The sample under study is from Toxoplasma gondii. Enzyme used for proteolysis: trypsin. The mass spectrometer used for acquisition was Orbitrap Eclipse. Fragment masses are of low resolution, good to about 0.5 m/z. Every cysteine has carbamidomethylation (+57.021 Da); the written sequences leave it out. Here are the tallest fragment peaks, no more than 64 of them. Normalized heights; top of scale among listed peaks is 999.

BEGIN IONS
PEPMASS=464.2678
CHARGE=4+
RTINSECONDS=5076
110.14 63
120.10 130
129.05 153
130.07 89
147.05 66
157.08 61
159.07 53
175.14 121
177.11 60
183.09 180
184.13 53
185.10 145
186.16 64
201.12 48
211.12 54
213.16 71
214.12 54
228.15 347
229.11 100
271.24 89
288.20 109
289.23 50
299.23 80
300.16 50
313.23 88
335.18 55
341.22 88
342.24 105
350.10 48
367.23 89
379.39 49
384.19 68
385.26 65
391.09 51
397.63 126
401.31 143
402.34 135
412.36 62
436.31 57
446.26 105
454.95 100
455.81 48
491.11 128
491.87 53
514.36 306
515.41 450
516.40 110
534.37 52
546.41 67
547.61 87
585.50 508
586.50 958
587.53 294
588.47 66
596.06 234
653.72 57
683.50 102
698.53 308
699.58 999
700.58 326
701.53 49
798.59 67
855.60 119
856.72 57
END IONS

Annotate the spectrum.
* 147.05 = y(1)
* 546.41 = y(5)
* 683.50 = y(6)
* 342.24 = y(6) 2+
* 491.11 = y(9) 2+
* 547.61 = y(10) 2+
* 596.06 = y(11) 2+
* 397.63 = y(11) 3+
* 159.07 = b(2)
* 586.50 = b(12) 2+
* 129.05 = y(1)-H2O
* 110.14 = immonium H
* 120.10 = immonium F

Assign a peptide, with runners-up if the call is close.
ASGFSVDPLALLHASLKK (0.99)